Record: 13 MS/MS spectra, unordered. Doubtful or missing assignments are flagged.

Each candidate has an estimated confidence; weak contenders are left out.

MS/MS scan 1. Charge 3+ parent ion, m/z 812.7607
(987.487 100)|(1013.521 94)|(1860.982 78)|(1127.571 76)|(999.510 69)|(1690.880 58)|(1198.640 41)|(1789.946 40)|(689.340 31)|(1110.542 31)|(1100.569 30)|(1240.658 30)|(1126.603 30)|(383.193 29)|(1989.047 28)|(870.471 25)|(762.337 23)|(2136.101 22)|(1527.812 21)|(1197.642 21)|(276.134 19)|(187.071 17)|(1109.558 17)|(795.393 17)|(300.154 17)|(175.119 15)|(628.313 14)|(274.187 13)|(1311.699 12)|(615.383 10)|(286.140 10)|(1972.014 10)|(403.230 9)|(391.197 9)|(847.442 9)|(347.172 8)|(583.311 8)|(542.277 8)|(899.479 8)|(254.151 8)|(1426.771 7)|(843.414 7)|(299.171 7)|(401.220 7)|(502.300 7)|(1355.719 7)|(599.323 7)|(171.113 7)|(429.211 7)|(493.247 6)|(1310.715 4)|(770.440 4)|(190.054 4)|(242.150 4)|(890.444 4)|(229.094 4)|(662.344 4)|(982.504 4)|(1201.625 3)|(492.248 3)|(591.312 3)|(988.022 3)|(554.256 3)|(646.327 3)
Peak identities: y8 = 987.487; y17 = 1860.982; y15 = 1690.880; y16 = 1789.946; y9 = 1100.569; y18 = 1989.047; y6 = 762.337; y19 = 2136.101; y14 = 1527.812; int FQ = 276.134; b2 = 187.071; b3 = 300.154; y1 = 175.119; b6-H2O = 628.313; y18-NH3 = 1972.014; int FQA = 347.172; y9-NH3²⁺ = 542.277; y13 = 1426.771; int QAV = 299.171; y12 = 1355.719; int GI = 171.113; b4-H2O = 429.211; y7 = 890.444; b6 = 646.327
ID: EGIFQAVYTAGVVLPKPVAC[Carbamidomethyl]C[Carbamidomethyl]R via the M+1 peak
Match probability: 99%
Alternative assignments: none
Backbone bonds with an ion: 14 of 21
Protein match: Glycylpeptide N-tetradecanoyltransferase (NEMVEDRAFT_v1g172911, A7SPM6)

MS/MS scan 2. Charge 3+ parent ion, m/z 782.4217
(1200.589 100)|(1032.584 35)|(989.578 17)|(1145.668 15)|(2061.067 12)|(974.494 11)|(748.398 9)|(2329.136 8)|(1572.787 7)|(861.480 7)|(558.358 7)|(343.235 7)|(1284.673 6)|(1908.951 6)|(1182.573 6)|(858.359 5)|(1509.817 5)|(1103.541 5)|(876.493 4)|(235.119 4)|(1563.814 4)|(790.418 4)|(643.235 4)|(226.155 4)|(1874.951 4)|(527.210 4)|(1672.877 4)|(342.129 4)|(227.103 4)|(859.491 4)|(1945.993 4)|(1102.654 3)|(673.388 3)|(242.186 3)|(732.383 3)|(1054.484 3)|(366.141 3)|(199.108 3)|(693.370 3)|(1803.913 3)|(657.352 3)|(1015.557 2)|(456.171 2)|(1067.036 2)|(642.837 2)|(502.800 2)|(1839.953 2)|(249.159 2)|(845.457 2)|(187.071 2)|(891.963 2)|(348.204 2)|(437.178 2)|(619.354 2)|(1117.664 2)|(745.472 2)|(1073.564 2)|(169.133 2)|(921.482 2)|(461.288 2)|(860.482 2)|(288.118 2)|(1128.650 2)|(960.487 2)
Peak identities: y10 = 1200.589; b9 = 1032.584; b10 = 1145.668; y18 = 2061.067; y8 = 974.494; y5 = 558.358; y3 = 343.235; y10-H2O = 1182.573; y9 = 1103.541; int PH = 235.119; int PEDWD = 643.235; int KP = 226.155; b14 = 1672.877; int PED = 342.129; int PE = 227.103; y17-H2O = 1945.993; y6 = 673.388; int PE-CO = 199.108; b9-NH3 = 1015.557; int PHL = 348.204; int PHLLSA = 619.354; b6 = 745.472; int PHLL = 461.288; int SAE = 288.118; b10-NH3 = 1128.650
ID: [Carbamyl]-LKPHLLSAEIPEDWDSKPVK
Match probability: 50%
Alternative assignments: LK[Carbamyl]PHLLSAEIPEDWDSKPVK (confidence 5%)
The fragments leave the site open.

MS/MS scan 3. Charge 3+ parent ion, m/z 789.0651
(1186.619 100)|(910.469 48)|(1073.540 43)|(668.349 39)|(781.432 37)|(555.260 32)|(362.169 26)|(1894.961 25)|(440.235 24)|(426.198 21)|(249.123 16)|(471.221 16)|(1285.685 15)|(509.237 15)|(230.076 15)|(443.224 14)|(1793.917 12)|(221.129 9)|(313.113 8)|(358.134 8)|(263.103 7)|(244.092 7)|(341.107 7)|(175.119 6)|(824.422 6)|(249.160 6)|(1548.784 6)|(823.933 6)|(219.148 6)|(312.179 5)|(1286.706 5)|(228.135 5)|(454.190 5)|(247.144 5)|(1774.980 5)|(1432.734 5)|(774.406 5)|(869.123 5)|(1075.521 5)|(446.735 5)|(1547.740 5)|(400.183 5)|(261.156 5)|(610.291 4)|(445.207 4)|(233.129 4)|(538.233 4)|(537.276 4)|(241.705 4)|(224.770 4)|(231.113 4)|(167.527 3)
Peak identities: y9 = 1186.619; y7 = 910.469; y8 = 1073.540; y5 = 668.349; y6 = 781.432; y4 = 555.260; int FVD = 362.169; y15 = 1894.961; y3 = 440.235; int TF = 249.123; b5 = 471.221; y10 = 1285.685; int FVDF = 509.237; int DN = 230.076; a5 = 443.224; y14 = 1793.917; int TF-CO = 221.129; b4 = 358.134; int DF = 263.103; b3 = 244.092; b4-NH3 = 341.107; y1 = 175.119; y13²⁺ = 823.933; int FV-CO = 219.148; y2 = 312.179; int NL = 228.135; b5-NH3 = 454.190; int FV = 247.144; y11 = 1432.734; y12²⁺ = 774.406; y7-H2O²⁺ = 446.735; int GDNL = 400.183; y4-NH3 = 538.233; y8²⁺ = 537.276; int TF-H2O = 231.113
ID: AGDNLTFVDFVLYELLDQHR
Match probability: 99%
Alternative assignments: none
Backbone bonds with an ion: 17 of 19
Protein match: glutathione transferase (NEMVEDRAFT_v1g184426, A7S183)

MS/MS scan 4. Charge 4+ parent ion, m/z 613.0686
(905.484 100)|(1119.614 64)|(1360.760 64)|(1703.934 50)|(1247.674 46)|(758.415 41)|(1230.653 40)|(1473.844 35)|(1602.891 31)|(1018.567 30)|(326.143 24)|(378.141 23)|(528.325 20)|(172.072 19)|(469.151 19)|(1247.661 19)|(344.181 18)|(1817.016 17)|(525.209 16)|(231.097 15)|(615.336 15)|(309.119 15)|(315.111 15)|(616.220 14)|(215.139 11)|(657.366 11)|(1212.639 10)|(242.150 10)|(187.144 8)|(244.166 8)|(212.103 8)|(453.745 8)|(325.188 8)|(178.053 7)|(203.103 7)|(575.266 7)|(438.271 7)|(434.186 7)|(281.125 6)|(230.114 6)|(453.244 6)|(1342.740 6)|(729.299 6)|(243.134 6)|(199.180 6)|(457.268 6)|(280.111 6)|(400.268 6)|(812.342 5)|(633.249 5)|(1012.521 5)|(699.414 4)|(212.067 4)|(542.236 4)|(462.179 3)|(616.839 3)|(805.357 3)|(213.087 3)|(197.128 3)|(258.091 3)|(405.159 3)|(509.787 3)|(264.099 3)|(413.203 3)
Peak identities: y7 = 905.484; y9 = 1119.614; y11 = 1360.760; y14 = 1703.934; y10 = 1247.674; y6 = 758.415; y10-NH3 = 1230.653; y12 = 1473.844; y13 = 1602.891; y8 = 1018.567; b3 = 326.143; y4 = 528.325; b1 = 172.072; b4-NH3 = 469.151; int LTE = 344.181; y15 = 1817.016; int TE = 231.097; y10-H2O²⁺ = 615.336; b3-NH3 = 309.119; int GPC[Carbamidomethyl] = 315.111; b5-NH3 = 616.220; int LT = 215.139; y5 = 657.366; int IQ = 242.150; int LT-CO = 187.144; y2 = 244.166; int QT-H2O = 212.103; int TE-CO = 203.103; int QT = 230.114; y7²⁺ = 453.244; y11-H2O = 1342.740; b6-NH3 = 729.299; int EL = 243.134; int LTEL = 457.268; y3 = 400.268; b5 = 633.249; b2-NH3 = 212.067; int GPC[Carbamidomethyl]F = 462.179; int TE-H2O = 213.087; int LT-H2O = 197.128; int PC[Carbamidomethyl] = 258.091; int PC[Carbamidomethyl]F = 405.159; y8²⁺ = 509.787
ID: [Carbamyl]-QGPC[Carbamidomethyl]FLTELIQTIFTEQRPK
Match probability: 65%
Alternative assignments: none

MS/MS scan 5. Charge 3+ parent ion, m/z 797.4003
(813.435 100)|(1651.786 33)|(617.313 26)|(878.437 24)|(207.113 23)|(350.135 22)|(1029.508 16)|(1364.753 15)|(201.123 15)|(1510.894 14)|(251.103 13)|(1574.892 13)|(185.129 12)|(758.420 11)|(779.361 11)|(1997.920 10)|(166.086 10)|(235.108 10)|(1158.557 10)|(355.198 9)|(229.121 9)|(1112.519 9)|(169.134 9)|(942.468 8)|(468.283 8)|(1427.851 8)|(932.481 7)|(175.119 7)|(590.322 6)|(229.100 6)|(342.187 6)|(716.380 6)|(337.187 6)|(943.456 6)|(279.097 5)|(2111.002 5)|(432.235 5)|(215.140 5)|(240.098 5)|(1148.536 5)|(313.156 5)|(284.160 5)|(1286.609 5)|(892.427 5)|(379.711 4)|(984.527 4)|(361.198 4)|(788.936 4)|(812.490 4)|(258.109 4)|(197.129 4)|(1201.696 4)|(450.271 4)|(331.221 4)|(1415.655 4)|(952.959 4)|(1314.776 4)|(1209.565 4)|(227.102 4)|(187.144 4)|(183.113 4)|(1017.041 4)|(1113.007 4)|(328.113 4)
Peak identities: y7 = 813.435; y5 = 617.313; y9 = 1029.508; b2 = 185.129; y10 = 1158.557; b4-H2O = 355.198; y8 = 942.468; b5-H2O = 468.283; y1 = 175.119; int LPM = 342.187; y6 = 716.380; y16-H2O²⁺ = 943.456; y3 = 432.235; y11 = 1286.609; y2 = 361.198; y12 = 1415.655
ID: ALTSLPMLFEQESEPVGQAWR via the M+1 peak
Match probability: 99%
Alternative assignments: none
Backbone bonds with an ion: 12 of 20
Protein match: RRM domain-containing protein (NEMVEDRAFT_v1g210983, A7SEF0)

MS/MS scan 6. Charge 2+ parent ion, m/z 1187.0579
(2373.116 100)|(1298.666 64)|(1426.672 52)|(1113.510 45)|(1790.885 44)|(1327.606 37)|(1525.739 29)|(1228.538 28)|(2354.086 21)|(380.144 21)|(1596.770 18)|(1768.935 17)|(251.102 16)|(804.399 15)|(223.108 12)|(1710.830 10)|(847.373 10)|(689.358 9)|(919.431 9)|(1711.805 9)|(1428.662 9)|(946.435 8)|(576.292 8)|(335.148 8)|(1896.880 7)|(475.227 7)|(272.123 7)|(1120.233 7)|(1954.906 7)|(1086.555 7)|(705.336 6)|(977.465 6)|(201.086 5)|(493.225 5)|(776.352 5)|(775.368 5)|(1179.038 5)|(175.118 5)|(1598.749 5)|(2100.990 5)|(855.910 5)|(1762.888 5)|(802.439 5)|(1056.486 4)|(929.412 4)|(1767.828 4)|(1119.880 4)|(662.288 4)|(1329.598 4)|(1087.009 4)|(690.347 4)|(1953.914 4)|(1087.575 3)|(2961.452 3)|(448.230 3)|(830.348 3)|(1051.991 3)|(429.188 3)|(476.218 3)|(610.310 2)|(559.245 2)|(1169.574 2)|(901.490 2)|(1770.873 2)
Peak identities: y12 = 1426.672; y9 = 1113.510; y11 = 1327.606; y13 = 1525.739; y10 = 1228.538; y14 = 1596.770; y6 = 804.399; y15 = 1710.830; b8 = 847.373; y7 = 919.431; b9 = 946.435; y4 = 576.292; y2 = 335.148; y16 = 1896.880; b3 = 272.123; y17 iso1 = 1954.906; y5 = 705.336; y17²⁺ = 977.465; b2 = 201.086; b15-NH3²⁺ = 776.352; y1 = 175.118; y18 = 2100.990; y15²⁺ = 855.910; y8 = 1056.486; b9-NH3 = 929.412; b6 = 662.288; y17 = 1953.914; y3 = 448.230; b8-NH3 = 830.348; int GWNA = 429.188; b5 = 476.218
ID: AEAFGWNAVVVDGHDVEQIC[Carbamidomethyl]R via the M+1 peak
Match probability: 99%
Alternative assignments: none
Backbone bonds with an ion: 19 of 20
Protein match: transketolase (NEMVEDRAFT_v1g162417, A7RT86)

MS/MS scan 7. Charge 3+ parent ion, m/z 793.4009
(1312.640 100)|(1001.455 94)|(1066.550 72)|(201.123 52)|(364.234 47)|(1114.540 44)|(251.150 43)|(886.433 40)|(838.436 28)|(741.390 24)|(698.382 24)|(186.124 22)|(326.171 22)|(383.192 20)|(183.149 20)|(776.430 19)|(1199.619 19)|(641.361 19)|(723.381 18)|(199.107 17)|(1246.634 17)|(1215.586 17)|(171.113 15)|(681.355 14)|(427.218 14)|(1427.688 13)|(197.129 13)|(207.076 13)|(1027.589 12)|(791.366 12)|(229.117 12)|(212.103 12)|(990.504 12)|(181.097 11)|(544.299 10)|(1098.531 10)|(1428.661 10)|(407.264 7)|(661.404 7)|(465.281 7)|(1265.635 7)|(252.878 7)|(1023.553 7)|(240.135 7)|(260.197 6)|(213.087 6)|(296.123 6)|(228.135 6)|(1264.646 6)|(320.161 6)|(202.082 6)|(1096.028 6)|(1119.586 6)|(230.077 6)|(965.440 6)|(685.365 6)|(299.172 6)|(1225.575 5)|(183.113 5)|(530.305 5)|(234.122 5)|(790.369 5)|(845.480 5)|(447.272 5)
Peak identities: none
ID: unidentified

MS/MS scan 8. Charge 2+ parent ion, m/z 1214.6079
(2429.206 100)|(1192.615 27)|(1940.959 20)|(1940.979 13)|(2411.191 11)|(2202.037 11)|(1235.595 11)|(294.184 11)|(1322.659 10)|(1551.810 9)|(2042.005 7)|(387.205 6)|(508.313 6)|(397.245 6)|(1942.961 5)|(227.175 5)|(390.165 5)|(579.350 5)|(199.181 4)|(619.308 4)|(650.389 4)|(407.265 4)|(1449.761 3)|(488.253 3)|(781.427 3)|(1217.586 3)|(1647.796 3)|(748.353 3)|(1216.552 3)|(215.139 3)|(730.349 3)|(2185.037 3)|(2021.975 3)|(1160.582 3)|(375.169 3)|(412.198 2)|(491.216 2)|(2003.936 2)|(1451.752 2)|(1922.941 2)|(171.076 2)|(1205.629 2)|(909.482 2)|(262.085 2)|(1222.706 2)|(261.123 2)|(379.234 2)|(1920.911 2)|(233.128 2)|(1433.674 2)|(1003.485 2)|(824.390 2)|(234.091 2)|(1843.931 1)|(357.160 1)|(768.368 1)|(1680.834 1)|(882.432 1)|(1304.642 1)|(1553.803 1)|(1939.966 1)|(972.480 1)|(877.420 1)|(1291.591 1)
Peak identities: y16 = 1940.959; y18 = 2202.037; b10 = 1235.595; y2 = 294.184; y11 = 1322.659; y13 = 1551.810; y17 = 2042.005; b3 = 387.205; y4 = 508.313; b2 = 227.175; int PYE = 390.165; y5 = 579.350; a2 = 199.181; int PYETK = 619.308; y6 = 650.389; y3 = 407.265; b4 = 488.253; y7 = 781.427; b10-H2O = 1217.586; b13 = 1647.796; int PYETKE = 748.353; b6-H2O = 730.349; y18-NH3 = 2185.037; int LC[Carbamidomethyl]T = 375.169; int TPYE = 491.216; b17-H2O = 2003.936; y16-H2O = 1922.941; b16 = 1920.911; b13²⁺ = 824.390; int LC[Carbamidomethyl]T-H2O = 357.160; y14 = 1680.834; y11-H2O = 1304.642; b7 = 877.420
ID: LLC[Carbamidomethyl]TPYETKEPWQ[Deamidated]MAATLFK
Match probability: 80%
Alternative assignments: LLC[Carbamidomethyl]TPYETKEPWQMAATLFK via the M+1 peak (confidence 10%)
Deamidation and a 13C precursor both add about 1 Da.
Protein match: Decapping nuclease (NEMVEDRAFT_v1g143699, A7T2Z4)

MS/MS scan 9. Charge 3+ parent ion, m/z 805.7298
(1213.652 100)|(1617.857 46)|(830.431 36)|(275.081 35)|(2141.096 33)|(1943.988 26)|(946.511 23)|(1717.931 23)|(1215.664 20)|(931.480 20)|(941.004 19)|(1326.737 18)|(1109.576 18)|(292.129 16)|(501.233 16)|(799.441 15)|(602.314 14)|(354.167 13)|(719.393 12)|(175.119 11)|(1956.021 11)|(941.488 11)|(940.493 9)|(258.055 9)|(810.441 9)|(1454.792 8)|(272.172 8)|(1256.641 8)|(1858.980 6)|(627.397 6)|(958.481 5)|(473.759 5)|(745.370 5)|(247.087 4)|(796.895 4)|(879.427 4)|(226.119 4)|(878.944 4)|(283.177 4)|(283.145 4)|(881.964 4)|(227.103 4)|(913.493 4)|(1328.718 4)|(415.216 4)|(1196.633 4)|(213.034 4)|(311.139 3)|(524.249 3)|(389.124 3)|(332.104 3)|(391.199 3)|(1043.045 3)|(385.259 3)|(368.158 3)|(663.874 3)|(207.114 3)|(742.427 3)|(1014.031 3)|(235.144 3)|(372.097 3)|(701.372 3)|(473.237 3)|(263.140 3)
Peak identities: y9 = 1213.652; y12 = 1617.857; y6 = 830.431; b2 = 275.081; y17 = 2141.096; y7 = 931.480; y10 = 1326.737; int YQ = 292.129; y11-NH3²⁺ = 719.393; y1 = 175.119; y14²⁺ = 940.493; b2-NH3 = 258.055; y11 = 1454.792; a2 = 247.087; int PK[Carbamidomethyl] = 283.177; int FY-CO = 283.145; y9-NH3 = 1196.633; int FY = 311.139; b4 = 389.124; b3 = 332.104; int VYQ = 391.199; int GFY = 368.158; y10²⁺ = 663.874; y15²⁺ = 1014.031; int YV-CO = 235.144; b4-NH3 = 372.097; int YV = 263.140
ID: NC[Carbamidomethyl]GGFYVYQLPK[Carbamidomethyl]TPVC[Carbamidomethyl]WLR
Match probability: 75%
Alternative assignments: none

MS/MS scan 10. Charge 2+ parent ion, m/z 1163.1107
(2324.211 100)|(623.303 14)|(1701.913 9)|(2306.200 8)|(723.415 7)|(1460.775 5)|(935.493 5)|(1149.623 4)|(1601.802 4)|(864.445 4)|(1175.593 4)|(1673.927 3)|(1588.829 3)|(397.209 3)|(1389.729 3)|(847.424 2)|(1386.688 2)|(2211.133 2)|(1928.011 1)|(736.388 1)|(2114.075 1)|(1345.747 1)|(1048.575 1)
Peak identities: precursor = 2324.211; y5 = 623.303; b15 = 1701.913; b6 = 723.415; b13 = 1460.775; b8 = 935.493; b10 = 1149.623; y14 = 1601.802; y7 = 864.445; y10 = 1175.593; a15 = 1673.927; b14 = 1588.829; y3 = 397.209; y12 = 1389.729; y7-NH3 = 847.424; y19 = 2211.133; b17 = 1928.011; y6 = 736.388; y18 = 2114.075; b12 = 1345.747; b9 = 1048.575
ID: LPQIRDPDLTPVDQLPESYK via the M+1 peak
Match probability: 99%
Alternative assignments: none
Backbone bonds with an ion: 11 of 19
Protein match: Dihydropyrimidine dehydrogenase [NADP(+)] (NEMVEDRAFT_v1g190441, A7SJG5)

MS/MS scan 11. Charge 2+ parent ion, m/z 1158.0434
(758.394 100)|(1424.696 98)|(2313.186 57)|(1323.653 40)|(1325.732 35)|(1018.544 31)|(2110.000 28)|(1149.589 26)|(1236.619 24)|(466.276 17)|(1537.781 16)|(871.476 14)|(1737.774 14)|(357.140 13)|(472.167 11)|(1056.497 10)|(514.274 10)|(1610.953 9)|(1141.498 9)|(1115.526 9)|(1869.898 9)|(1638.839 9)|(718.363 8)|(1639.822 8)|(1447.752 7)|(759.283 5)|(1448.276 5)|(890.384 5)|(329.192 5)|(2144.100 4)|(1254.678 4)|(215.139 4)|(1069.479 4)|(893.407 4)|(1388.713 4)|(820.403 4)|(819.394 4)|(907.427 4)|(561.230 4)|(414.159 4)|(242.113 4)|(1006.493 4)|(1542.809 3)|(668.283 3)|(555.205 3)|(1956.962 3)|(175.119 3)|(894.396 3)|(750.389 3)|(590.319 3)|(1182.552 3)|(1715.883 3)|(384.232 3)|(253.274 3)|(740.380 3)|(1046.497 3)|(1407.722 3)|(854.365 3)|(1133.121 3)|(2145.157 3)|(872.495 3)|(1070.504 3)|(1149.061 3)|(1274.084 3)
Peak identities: y7 = 758.394; y13 = 1424.696; y12 = 1323.653; y9 = 1018.544; y20 = 2110.000; y10 = 1149.589; y11 = 1236.619; y14 = 1537.781; y8 = 871.476; int PGSD = 357.140; int PGSDD = 472.167; y5 = 514.274; y15 = 1638.839; b9 = 890.384; y3 = 329.192; int TI = 215.139; b6 = 561.230; int PGS = 242.113; y1 = 175.119; y20-H2O²⁺ = 1046.497
ID: FGPGSDDTITSSMFLPFANGPR via the M+1 peak
Match probability: 99%
Alternative assignments: none
Backbone bonds with an ion: 14 of 21

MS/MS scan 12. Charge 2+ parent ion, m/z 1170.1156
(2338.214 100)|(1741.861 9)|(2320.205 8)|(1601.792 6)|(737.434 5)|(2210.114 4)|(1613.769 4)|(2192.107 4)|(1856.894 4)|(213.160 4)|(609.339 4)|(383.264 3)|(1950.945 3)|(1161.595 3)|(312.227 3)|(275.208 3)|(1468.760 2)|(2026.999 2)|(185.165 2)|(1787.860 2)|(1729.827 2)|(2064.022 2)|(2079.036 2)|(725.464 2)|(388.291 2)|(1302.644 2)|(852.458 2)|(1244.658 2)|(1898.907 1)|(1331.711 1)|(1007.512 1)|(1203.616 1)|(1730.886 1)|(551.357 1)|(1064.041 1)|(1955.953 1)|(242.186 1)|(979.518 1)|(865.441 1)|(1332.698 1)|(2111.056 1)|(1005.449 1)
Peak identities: precursor = 2338.214; y15 = 1741.861; b16 = 1601.792; y5 = 737.434; b20 = 2192.107; y16 = 1856.894; b2 = 213.160; b4 = 383.264; b18 = 1950.945; b3 = 312.227; y2 = 275.208; y12 = 1468.760; y18 = 2026.999; a2 = 185.165; b17 = 1787.860; b19 = 2064.022; y3 = 388.291; b13 = 1302.644; y6 = 852.458; y11 = 1331.711; b10 = 1007.512; y4 = 551.357; y17 = 1955.953; a10 = 979.518
ID: VLVAVDGSEHSHAALDWYLKK via the M+1 peak
Match probability: 99%
Alternative assignments: none
Backbone bonds with an ion: 14 of 20
Protein match: UspA domain-containing protein (NEMVEDRAFT_v1g242155, A7S1B4)

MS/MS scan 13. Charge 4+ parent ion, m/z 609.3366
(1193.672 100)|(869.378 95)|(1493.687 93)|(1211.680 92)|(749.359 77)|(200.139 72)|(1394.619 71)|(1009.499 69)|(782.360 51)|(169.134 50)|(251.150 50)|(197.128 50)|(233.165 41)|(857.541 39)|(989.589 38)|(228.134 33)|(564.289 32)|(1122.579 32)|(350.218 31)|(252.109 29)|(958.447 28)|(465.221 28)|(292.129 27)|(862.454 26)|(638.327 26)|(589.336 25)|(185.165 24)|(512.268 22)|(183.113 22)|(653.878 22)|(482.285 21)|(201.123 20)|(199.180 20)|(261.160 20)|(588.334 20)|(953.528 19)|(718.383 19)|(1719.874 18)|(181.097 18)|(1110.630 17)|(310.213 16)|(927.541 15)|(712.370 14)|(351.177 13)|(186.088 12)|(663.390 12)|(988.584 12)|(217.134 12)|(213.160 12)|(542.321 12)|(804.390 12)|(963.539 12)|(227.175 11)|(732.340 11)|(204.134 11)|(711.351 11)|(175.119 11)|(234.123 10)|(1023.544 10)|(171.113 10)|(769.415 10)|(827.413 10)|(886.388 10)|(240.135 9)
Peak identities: b11-H2O = 1193.672; b11 = 1211.680; b2 = 251.150; b3 = 350.218; b12-H2O²⁺ = 653.878; b9²⁺ = 482.285; b10 = 1110.630; y6 = 712.370
ID: LHVKPSISTFTLGQVNVHNPFV
Match probability: 90%
Alternative assignments: none
Backbone bonds with an ion: 6 of 21
Protein match: Vitellogenin (NEMVEDRAFT_v1g205229, A7S177)

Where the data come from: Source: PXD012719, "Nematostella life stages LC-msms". In terms of species, the sample is from Nematostella vectensis. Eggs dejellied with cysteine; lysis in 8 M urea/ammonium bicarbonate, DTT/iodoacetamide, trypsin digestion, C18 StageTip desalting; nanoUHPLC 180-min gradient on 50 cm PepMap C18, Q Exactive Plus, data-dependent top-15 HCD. Enzyme used for proteolysis: trypsin. Multiply charged fragments may be listed at their singly charged m/z, since the data were charge-deconvoluted.